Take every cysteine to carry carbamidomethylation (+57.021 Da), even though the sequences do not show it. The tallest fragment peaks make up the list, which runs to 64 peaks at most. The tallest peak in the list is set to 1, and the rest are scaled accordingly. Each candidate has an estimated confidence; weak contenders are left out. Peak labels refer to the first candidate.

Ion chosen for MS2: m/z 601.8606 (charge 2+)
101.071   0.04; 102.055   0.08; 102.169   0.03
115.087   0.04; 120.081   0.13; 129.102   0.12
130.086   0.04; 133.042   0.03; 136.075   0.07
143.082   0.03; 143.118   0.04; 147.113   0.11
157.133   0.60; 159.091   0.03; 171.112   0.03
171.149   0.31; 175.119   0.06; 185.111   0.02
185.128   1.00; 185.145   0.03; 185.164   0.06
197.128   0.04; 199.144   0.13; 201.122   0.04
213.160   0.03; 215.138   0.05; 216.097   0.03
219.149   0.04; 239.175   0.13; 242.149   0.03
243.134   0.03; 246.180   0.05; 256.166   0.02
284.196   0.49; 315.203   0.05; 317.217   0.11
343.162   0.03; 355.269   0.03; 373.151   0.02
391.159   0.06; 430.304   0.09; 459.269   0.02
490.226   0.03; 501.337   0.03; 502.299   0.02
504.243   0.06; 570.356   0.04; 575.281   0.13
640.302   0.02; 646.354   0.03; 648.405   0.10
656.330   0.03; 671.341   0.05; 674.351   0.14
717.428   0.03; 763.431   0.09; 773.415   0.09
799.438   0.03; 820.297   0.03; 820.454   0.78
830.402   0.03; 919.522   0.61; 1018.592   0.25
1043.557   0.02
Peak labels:
b2+: 185.128
y8+: 820.454
y9+: 919.522
a2+: 157.133
b3+: 284.196
internal VV-CO: 171.149
y10+: 1018.592
internal VV: 199.144
immonium F: 120.081
y1-H2O+: 129.102
y3+: 317.217
y1+: 147.113
y6+: 648.405
y4+: 430.304
y7+: 763.431
b8+: 773.415
internal GDFA: 391.159
internal LV-CO: 185.164
y2+: 246.180
y1-NH3+: 130.086
internal AV-CO: 143.118
y5+: 501.337
internal AV: 171.112
internal LV: 213.160
internal VVG: 256.166
Putative peptide: ALVVGDFALAVK (99%)
Mods: none
Molecular formula: C57H95N13O15
Calculated mass: 1201.7071 Da
Mass error: -0.3 ppm
Explained intensity: 76%
Cleavages seen: 10 of 11
Observed mass: 1201.707 Da
Residues the ladder does not order: A1-L2

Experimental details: In terms of species, the sample is from Marchantia polymorpha. Recorded for this sample: run type: fraction series; material: thallus with rhizoids; pooled conditions: Tak-1, Tak-2, Mpfer-1, Mpmri-1; extract: strong cation exchange fractionation; fraction: SCX fraction 7. The proteins had been digested by trypsin. MS instrument: Q Exactive Plus | fragmentation: HCD.